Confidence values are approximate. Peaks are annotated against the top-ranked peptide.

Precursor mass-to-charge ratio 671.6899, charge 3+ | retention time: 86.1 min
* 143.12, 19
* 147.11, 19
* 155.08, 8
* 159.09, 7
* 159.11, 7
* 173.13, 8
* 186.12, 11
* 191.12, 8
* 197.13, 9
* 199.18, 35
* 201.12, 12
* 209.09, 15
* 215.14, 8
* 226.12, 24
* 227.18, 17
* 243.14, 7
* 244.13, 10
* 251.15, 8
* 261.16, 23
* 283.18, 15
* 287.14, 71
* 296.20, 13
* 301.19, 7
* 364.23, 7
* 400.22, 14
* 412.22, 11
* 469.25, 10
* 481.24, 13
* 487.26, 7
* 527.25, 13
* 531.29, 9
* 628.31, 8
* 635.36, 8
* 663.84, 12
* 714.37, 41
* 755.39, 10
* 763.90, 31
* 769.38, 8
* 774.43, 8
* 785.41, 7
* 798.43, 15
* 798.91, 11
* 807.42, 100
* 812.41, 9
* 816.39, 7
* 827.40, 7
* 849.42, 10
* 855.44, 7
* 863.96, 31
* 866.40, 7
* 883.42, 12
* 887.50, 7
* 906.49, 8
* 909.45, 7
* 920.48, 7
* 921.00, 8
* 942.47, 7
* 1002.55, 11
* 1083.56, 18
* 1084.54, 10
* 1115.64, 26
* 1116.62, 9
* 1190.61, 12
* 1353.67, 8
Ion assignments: [(147.11, "y1 +K"), (261.16, "y2 +N"), (481.24, "y4 +GY"), (628.31, "y5 +F"), (816.39, "y7 +ST"), (1083.56, "y10 +PGI"), (663.84, "y12²⁺ +SR"), (714.37, "y13²⁺ +T"), (763.90, "y14²⁺ +V"), (807.42, "y15²⁺ +S"), (863.96, "y16²⁺ +L"), (287.14, "b2 +[Acetyl]-ML"), (400.22, "b3 +L"), (487.26, "b4 +S"), (244.13, "y2-NH3"), (755.39, "y14-NH3²⁺"), (798.91, "y15-NH3²⁺"), (855.44, "y16-NH3²⁺"), (469.25, "b4-H2O"), (155.08, "int PG"), (173.13, "int LS-CO"), (199.18, "int LL-CO"), (201.12, "int LS"), (227.18, "int LL")]
Likeliest peptide: [Acetyl]-MLLSVTSRPGISTFGYNK [almost certain, 99%]
Modifications: acetylation on the N-terminus | Elemental formula: C90H145N23O27S | Monoisotopic mass: 2012.0401 Da | Precursor error: +3.9 ppm | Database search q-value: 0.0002 | From protein: RNA-binding motif, single-stranded-interacting protein 2 (Rbms2, Q8VC70) | Residues: 1-18 | Organism: Mus musculus

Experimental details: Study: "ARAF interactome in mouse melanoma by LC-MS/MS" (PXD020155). Species: Mus musculus. The sample: strain: NRAS-mutated mouse melanoma cells; material: cultured melanoma cells; medium: HAM F-12 with 10% fetal bovine serum; extract: anti-ARAF immunoprecipitation, on-bead tryptic digest. Digestion: trypsin. Acquisition details: instrument Q Exactive HF-X, fragmentation HCD.